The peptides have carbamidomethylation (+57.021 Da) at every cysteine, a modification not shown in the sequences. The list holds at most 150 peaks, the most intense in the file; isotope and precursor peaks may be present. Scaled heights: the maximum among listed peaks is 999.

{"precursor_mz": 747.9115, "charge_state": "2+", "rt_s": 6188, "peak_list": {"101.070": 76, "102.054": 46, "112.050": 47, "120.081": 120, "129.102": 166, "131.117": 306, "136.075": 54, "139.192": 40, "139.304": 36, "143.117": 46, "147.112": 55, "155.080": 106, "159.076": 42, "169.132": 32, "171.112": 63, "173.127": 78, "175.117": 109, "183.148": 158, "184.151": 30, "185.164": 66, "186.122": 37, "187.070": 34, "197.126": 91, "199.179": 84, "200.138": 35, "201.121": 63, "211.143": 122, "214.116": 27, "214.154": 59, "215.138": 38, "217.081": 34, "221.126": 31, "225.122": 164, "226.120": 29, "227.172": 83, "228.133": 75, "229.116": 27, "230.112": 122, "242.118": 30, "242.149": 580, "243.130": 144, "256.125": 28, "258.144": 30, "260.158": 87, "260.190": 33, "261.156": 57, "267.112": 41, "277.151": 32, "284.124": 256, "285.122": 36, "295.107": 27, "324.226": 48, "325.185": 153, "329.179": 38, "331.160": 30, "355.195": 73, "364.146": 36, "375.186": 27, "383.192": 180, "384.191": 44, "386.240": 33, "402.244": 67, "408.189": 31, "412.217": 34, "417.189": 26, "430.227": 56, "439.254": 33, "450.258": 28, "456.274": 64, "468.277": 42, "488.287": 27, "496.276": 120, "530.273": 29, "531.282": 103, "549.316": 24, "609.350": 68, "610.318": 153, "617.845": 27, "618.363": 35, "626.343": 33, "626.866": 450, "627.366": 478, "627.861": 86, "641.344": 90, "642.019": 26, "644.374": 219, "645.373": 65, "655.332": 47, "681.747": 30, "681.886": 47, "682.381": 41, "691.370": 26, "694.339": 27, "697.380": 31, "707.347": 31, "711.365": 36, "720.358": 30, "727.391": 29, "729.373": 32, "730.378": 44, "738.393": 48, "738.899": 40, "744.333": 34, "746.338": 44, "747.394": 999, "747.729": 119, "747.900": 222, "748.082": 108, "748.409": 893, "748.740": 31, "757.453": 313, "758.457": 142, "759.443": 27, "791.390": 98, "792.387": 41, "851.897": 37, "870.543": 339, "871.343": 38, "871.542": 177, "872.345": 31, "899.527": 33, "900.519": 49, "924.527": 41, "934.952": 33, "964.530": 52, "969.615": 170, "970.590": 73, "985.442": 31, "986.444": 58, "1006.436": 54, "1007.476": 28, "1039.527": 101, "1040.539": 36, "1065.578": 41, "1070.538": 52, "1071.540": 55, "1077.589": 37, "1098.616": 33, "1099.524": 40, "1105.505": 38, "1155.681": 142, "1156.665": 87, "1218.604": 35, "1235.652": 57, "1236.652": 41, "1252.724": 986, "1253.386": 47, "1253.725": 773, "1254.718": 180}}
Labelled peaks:
m/z 242.149: y(2)-H2O
m/z 747.900: parent^2
m/z 243.130: y(2)-NH3
m/z 230.112: b(3)
m/z 1039.527: b(11)
m/z 260.158: y(2)
m/z 101.070: imm Q
m/z 456.274: y(4)
m/z 1235.652: b(13)
m/z 430.227: b(5)
m/z 159.076: b(2)
m/z 1236.652: b(13)+i
m/z 924.527: b(10)
m/z 1065.578: y(10)
m/z 329.179: b(4)
m/z 1040.539: b(11)+i
m/z 1218.604: b(13)-NH3
m/z 412.217: b(5)-H2O
m/z 626.343: b(7)
m/z 439.254: y(4)-NH3
m/z 697.380: b(8)
Candidates, best first:
  TGAVTPVANLDPVQL - very likely
PTMs: none | Formula: C66H111N17O22 | Monoisotopic mass: 1493.8090 Da | Explained intensity: 13% | Bond coverage: 9 of 14 | Precursor neutral mass: 1493.808 Da | Peptide ends: one end was not made by the enzyme | Stretches of unproven order: T1-G2, P6-V7, N9-L10, P12-V13, Q14-L15

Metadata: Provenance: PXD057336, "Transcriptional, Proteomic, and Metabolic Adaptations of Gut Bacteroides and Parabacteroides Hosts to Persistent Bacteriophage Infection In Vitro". The enzyme used for digestion was trypsin. Acquisition: HCD on Orbitrap Exploris 480.